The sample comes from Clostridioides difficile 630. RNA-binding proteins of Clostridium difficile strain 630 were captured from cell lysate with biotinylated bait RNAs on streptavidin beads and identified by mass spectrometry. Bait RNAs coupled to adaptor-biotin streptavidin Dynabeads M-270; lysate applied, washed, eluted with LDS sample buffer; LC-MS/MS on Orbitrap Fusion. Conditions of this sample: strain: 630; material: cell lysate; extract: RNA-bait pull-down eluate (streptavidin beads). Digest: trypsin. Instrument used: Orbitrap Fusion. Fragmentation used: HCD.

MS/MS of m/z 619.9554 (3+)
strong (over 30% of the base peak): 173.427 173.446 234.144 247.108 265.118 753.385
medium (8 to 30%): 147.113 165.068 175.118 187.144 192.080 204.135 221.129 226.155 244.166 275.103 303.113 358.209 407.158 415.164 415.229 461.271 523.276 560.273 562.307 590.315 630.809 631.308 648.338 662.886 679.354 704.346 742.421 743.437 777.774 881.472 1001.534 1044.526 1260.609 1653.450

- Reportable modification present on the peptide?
  No, none to report.

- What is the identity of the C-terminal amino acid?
  Residue: lysine (K).

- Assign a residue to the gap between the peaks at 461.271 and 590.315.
  The gap equals 129.044 and corresponds to glutamate (E), which has a residue mass of 129.043.

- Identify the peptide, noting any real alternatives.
  EYGTFSEYKYENISK
Chance of being right: 99%

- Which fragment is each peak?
  147.113  y1
234.144  y2
265.118  a2
275.103  b2-H2O
407.158  YEN internal
461.271  y4
590.315  y5
630.809  y10^2
631.308  y10^2+i
704.346  y11^2
881.472  y7
1044.526  y8
1260.609  y10

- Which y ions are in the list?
  y1, y2, y4, y5, y7, y8, y10 and y11.

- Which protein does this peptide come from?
  Vitamin B12-dependent ribonucleotide reductase (CD630_12610, Q18BC3), residues 475 to 489.

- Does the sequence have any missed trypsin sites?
  1; cleavage was missed after K9.

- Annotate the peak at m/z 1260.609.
  The peak at m/z 1260.609 comes from y10, that is, the last 10 residues (SEYKYENISK), charge 1+.